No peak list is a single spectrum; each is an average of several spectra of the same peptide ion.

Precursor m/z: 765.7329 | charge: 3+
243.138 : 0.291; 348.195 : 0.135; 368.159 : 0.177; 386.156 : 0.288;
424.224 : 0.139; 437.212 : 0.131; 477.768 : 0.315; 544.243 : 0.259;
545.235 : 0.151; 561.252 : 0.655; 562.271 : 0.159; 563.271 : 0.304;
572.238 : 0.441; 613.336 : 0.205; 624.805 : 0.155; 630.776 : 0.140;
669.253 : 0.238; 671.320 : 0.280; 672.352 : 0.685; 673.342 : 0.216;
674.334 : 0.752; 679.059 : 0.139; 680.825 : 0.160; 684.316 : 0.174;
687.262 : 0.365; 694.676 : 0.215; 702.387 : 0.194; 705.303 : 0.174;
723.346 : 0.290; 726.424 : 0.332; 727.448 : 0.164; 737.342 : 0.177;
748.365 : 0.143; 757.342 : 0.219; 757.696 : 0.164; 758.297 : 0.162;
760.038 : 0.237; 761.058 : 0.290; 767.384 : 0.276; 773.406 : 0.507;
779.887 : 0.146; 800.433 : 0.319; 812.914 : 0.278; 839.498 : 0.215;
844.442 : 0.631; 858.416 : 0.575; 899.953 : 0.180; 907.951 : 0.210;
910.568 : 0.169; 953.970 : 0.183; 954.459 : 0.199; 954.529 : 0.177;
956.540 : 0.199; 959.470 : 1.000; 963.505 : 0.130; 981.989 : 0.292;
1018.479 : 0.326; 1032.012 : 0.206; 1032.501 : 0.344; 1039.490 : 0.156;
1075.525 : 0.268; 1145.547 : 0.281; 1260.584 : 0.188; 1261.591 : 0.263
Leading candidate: PRPVYLIDFAC[Carbamidomethyl]YKPADELK
Confidence: very strong
Mods: carbamidomethylation on C11; Elemental formula: C107H163N25O29S; Explained intensity: 22%; Bonds covered: 10 of 18; Order taken from the database: P1-Y5, F9-A10, P14-D16, L18-K19
Explained peaks: 672.352 -> y6; 800.433 -> y7; 963.505 -> y8; 562.271 -> y9++; 671.320 -> y11++; 613.336 -> b5; 726.424 -> b6; 839.498 -> b7; 954.529 -> b8; 477.768 -> b8++; 748.365 -> b12++; 953.970 -> b16++; 1018.479 -> b17++; 760.038 -> precursor-NH3+++; 954.459 -> b16++ iso1

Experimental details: Source organism: Zea mays. Which fragmentation method? CID.